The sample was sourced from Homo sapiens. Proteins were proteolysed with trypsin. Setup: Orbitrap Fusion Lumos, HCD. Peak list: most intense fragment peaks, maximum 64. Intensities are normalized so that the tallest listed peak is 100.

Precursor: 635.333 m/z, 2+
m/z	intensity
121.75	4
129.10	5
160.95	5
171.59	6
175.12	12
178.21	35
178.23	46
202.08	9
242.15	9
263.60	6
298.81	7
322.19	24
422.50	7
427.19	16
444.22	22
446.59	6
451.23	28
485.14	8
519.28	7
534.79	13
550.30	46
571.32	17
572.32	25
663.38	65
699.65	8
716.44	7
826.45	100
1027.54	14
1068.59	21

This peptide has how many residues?
It has 9 residues.

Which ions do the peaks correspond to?
826.45: y6
663.38: y5
550.30: y4
451.23: y3
322.19: y2
444.22: b3
1068.59: y7
427.19: b3-NH3
534.79: y7++
175.12: y1
202.08: b2

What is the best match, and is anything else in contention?
SNK(gg)YLVEFR
ID confidence: 0.99

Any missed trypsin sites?
No site was missed.